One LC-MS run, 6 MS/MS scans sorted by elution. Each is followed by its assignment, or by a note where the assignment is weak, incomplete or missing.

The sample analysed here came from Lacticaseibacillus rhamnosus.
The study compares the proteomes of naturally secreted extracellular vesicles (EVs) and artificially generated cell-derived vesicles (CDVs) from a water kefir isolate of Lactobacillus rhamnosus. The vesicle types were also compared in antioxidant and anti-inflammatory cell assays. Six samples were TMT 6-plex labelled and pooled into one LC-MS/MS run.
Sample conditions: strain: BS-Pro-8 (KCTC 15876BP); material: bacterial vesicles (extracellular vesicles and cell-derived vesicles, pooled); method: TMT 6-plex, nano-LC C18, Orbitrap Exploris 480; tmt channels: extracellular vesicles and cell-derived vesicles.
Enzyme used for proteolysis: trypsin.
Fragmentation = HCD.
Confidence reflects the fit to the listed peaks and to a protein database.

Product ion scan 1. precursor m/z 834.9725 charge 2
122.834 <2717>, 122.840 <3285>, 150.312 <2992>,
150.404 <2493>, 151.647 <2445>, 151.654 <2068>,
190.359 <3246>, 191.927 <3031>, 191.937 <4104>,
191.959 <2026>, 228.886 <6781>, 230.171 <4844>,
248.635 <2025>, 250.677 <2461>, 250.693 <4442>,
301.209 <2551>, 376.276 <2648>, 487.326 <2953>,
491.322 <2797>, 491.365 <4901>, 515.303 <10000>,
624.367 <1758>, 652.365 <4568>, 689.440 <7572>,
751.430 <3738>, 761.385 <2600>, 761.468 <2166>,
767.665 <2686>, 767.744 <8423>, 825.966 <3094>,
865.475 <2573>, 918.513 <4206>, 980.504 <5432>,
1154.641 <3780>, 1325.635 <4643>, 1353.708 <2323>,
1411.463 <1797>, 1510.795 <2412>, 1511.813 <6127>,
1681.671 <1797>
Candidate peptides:
* [+229.1629]-AVDHVNN[+0.9840]EIAK[+229.1629]: 99%
PTMs: a TMT 6/10/11-plex tag on the N-terminus, deamidation on N7 and a TMT 6/10/11-plex tag on K11; Theoretical neutral mass: 1667.9248 Da; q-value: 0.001; Organism: Lacticaseibacillus rhamnosus; Measured neutral mass: 1667.930 Da
Fragment assignments: {"b3": 515.30, "y4": 689.44, "b7": 980.50, "intact tag": 230.17, "b4": 652.37, "y6": 918.51, "y8": 1154.64, "b5": 751.43, "p-H2O++": 825.97, "y1": 376.28, "b6": 865.48, "b1": 301.21, "a4": 624.37}

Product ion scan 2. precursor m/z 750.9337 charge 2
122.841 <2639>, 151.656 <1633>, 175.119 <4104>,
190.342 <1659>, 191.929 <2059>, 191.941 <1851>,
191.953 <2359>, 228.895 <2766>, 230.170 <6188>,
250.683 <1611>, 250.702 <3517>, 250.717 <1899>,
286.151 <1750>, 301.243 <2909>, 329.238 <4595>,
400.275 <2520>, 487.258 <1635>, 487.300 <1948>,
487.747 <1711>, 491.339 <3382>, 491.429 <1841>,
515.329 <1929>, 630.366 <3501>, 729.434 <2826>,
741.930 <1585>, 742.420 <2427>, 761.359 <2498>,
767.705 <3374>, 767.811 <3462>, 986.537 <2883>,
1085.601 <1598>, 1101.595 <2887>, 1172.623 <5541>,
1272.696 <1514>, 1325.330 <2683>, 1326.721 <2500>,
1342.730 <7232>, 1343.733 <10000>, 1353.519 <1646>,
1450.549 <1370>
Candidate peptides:
* [+229.1629]-VATEVQQ[+0.9840]VLQR: 75%
* [+229.1629]-VATEVQ[+0.9840]QVLQR: 25%
These differ only in where the modification sits.
Organism: Lacticaseibacillus rhamnosus; Measured neutral mass: 1499.853 Da
Fragment assignments for the leading candidate: {"intact tag": 230.17, "y10": 1172.62, "b1": 329.24, "y1": 175.12, "b4": 630.37, "a1": 301.24, "y9": 1101.60, "b7": 986.54, "b5": 729.43, "b2": 400.28, "p-NH3++": 742.42, "y4": 515.33, "y2-NH3": 286.15, "b8": 1085.60, "p-H2O++": 741.93}

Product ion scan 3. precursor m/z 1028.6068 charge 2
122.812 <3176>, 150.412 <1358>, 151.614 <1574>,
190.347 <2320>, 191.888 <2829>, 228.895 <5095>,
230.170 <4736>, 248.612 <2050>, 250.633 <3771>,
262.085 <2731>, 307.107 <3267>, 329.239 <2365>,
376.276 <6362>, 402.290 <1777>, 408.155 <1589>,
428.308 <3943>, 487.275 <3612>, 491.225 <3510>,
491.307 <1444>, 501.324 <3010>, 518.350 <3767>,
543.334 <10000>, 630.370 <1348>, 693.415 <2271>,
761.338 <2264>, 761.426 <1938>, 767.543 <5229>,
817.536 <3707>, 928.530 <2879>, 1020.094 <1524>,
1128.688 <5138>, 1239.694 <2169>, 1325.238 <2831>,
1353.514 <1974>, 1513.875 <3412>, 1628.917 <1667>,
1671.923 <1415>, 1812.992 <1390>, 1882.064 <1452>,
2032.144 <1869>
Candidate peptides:
* [+229.1629]-VVN[+0.9840]SLGQPVDGLGTIK[+229.1629]: 90%
PTMs: a TMT 6/10/11-plex tag on the N-terminus, deamidation on N3 and a TMT 6/10/11-plex tag on K16; Theoretical neutral mass: 2055.1982 Da; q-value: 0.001; Organism: Lacticaseibacillus rhamnosus; Measured neutral mass: 2055.199 Da
Fragment assignments: {"b3": 543.33, "y1": 376.28, "y9": 1128.69, "intact tag": 230.17, "b2": 428.31, "y6": 817.54, "y13": 1513.88, "b7": 928.53, "b1": 329.24, "y14": 1628.92, "p-NH3++": 1020.09, "b4": 630.37}

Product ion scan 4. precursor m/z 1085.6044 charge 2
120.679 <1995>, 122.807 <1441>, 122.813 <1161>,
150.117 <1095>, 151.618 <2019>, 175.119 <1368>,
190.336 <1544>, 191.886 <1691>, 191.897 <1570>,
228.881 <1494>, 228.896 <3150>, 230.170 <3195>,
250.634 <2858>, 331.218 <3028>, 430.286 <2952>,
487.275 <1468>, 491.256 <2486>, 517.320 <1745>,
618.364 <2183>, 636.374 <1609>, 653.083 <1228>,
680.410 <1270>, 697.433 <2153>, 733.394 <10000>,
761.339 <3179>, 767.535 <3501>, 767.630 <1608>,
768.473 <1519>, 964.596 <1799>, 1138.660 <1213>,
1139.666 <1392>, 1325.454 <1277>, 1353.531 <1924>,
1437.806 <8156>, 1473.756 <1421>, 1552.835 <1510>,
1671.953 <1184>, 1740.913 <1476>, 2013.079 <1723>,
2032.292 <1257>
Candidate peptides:
* [+229.1629]-TVSTN[+0.9840]GLESSPVAPALAGLR: 99%
PTMs: a TMT 6/10/11-plex tag on the N-terminus and deamidation on N5; Theoretical neutral mass: 2169.1844 Da; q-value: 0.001; Measured neutral mass: 2169.194 Da
Fragment assignments: {"b5": 733.39, "y15": 1437.81, "intact tag": 230.17, "b1": 331.22, "b2": 430.29, "b4": 618.36, "y7": 697.43, "y10": 964.60, "b3": 517.32, "y8": 768.47, "y16": 1552.84, "y18": 1740.91, "b13": 1473.76, "y12 isotope": 1139.67, "y1": 175.12, "y7-NH3": 680.41, "y12": 1138.66}

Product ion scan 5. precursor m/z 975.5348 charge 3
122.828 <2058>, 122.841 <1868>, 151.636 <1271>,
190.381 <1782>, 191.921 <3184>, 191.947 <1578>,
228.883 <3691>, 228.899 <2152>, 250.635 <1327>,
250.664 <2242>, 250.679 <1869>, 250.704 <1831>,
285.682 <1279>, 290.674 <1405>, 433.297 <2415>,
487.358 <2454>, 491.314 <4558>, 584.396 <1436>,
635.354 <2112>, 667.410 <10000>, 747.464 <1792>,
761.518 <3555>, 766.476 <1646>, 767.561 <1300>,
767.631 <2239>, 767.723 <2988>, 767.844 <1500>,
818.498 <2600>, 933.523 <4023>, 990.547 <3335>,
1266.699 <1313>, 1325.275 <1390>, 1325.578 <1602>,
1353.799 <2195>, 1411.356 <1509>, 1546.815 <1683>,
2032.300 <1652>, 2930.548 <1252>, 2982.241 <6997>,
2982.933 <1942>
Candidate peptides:
* [+229.1629]-LIQYAN[+0.9840]GPSLEEINGTVEVPHGK[+229.1629]: 90%
PTMs: a TMT 6/10/11-plex tag on the N-terminus, deamidation on N6 and a TMT 6/10/11-plex tag on K23; Theoretical neutral mass: 2923.5697 Da; Measured neutral mass: 2923.583 Da
Fragment assignments: {"y4": 667.41, "b6": 933.52, "b7": 990.55, "b5": 818.50, "y2": 433.30, "b4": 747.46, "y5": 766.48, "b3": 584.40, "y10": 1266.70, "y3++": 285.68}

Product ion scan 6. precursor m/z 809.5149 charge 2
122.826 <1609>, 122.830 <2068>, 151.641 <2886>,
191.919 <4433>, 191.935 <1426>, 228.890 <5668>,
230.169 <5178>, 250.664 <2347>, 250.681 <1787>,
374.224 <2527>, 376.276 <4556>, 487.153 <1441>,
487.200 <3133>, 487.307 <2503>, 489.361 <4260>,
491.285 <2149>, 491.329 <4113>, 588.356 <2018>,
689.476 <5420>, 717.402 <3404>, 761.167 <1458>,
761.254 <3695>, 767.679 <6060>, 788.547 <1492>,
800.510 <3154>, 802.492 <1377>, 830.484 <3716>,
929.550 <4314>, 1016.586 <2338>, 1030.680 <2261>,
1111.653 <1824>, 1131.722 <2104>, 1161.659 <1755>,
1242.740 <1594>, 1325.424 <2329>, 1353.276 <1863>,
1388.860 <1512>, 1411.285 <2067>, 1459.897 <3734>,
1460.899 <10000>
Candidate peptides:
* [+229.1629]-GSLTELVSILK[+229.1629]: 99%
PTMs: a TMT 6/10/11-plex tag on the N-terminus and a TMT 6/10/11-plex tag on K11; Theoretical neutral mass: 1617.0119 Da; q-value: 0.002; Organism: Lacticaseibacillus rhamnosus; Measured neutral mass: 1617.015 Da
Fragment assignments: {"y4": 689.48, "intact tag": 230.17, "y1": 376.28, "b7": 929.55, "y2": 489.36, "b6": 830.48, "b5": 717.40, "p-H2O++": 800.51, "b2": 374.22, "b3": 487.31, "b8": 1016.59, "y7": 1030.68, "y8": 1131.72, "b4": 588.36, "b9-H2O": 1111.65, "b10": 1242.74, "y5": 788.55, "a6": 802.49}